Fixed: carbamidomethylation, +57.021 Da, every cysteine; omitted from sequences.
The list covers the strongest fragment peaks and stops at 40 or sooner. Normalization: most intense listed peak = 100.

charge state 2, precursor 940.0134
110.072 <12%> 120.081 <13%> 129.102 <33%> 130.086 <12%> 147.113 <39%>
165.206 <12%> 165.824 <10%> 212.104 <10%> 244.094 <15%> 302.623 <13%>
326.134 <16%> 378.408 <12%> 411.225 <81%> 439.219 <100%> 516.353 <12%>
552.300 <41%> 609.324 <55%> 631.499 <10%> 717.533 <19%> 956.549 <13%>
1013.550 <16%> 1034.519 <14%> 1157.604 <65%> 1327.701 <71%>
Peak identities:
y1-H2O 129.102
y1-NH3 130.086
y1 147.113
int(DQ) 244.094
b3 326.134
a4 411.225
b4 439.219
y4 516.353
b5 552.300
b6 609.324
y8 956.549
y9 1013.550
y11 1157.604
y13 1327.701
Call: [-17.0265]-QVDLIGLGSGPEVDQKLK
ID confidence: near certain
Share of listed intensity explained: 82%
Bond coverage: 9 of 17
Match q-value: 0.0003
Protein match: Cytosol aminopeptidase domain-containing protein (LOC112272028, I1IDF4)
Order not shown by the fragments: Q1-D3, G8-S9, P11-D14, Q15-L17

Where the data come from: Organism(s): Brachypodium distachyon. Conditions of this sample: material: leaf; health: healthy; extract: co-immunoprecipitation eluate, in-gel trypsin digest. The peptides result from digestion with trypsin. The instrument in this experiment was Q Exactive HF. Fragment peaks have been charge-reduced to 1+ wherever their charge could be determined.